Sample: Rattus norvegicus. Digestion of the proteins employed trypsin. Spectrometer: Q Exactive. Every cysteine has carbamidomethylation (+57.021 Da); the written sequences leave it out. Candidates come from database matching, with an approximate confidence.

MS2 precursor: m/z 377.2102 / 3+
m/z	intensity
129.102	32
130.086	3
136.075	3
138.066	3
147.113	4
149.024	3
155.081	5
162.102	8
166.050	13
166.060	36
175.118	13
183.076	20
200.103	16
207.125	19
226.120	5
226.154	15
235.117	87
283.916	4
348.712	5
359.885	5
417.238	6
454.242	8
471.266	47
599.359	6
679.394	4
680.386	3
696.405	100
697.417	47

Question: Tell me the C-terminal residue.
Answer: R (arginine).

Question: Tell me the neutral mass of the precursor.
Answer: From (m/z − 1.00728) × 3 we get 1128.609 Da.

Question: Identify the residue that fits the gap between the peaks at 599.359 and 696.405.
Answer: Difference 97.046, in line with proline (P) (residue mass 97.053).

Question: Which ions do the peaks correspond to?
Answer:
175.118	y1 +R
471.266	y4 +PQA
599.359	y5 +K
696.405	y6 +P
348.712	y6^2+
417.238	y7^2+ +H
200.103	b2 +AQ
454.242	y4-NH3
679.394	y6-NH3
183.076	b2-NH3
207.125	internal PH-CO
226.154	internal PK
235.117	internal PH

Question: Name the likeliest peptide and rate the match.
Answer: AQPHPKPQAR (99%)

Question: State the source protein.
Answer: Zinc finger protein 512 (Zfp512, A0A8I6A0X6), residues 135 to 144.

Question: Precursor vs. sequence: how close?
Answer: The m/z should be 377.2124 in theory, so the error is -5.7 ppm.